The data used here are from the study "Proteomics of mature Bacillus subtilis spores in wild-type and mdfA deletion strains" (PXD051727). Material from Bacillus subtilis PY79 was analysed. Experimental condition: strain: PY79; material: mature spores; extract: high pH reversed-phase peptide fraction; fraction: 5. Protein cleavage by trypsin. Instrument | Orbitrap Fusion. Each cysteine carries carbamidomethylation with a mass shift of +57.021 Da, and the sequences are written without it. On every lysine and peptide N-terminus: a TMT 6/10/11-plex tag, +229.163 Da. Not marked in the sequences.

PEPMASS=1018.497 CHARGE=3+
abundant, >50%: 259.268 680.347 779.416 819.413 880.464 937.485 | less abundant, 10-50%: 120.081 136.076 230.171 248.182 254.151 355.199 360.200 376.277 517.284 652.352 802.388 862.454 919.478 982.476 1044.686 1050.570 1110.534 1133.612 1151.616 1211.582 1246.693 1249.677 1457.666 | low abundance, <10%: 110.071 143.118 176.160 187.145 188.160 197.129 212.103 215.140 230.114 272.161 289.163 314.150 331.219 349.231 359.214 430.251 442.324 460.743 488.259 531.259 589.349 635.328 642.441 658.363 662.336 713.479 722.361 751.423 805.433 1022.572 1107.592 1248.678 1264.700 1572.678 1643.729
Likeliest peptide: EASYVTGITLFADGGMTQYPSFQAGRG
Reliability: confident
Mods: only the fixed ones | Chemical formula: C133[13C]4H206N33[15N]O43S | Calculated mass: 3052.4803 Da | Cleavages seen: 19 of 26 | Organism: Bacillus subtilis | Observed mass: 3052.469 Da | Residues whose order the peaks leave open: F11-M16, G25-G27
Peak annotations: y3 +GRG (289.16); y4 +A (360.20); y5 +Q (488.26); y6 +F (635.33); y7 +S (722.36); y8 +P (819.41); y9 +Y (982.48); y10 +Q (1110.53); y11 +T (1211.58); b1 +E (359.21); b2 +A (430.25); b3 +S (517.28); b4 +Y (680.35); b5 +V (779.42); b6 +T (880.46); b7 +G (937.49); b8 +I (1050.57); b9 +T (1151.62); b10 +L (1264.70); y8-NH3 (802.39); b4-H2O (662.34); b6-H2O (862.45); b7-H2O (919.48); b9-H2O (1133.61); b10-H2O (1246.69); a1 (331.22); a4 (652.35); a5 (751.42); a8 (1022.57); internal IT-CO (187.15); internal IT-H2O (197.13); internal TQ-H2O (212.10); internal IT (215.14); internal TQ (230.11); internal TGI-H2O (254.15); internal TGI (272.16); internal PSFQA (531.26); immonium F (120.08); immonium Y (136.08); whole tag (230.17)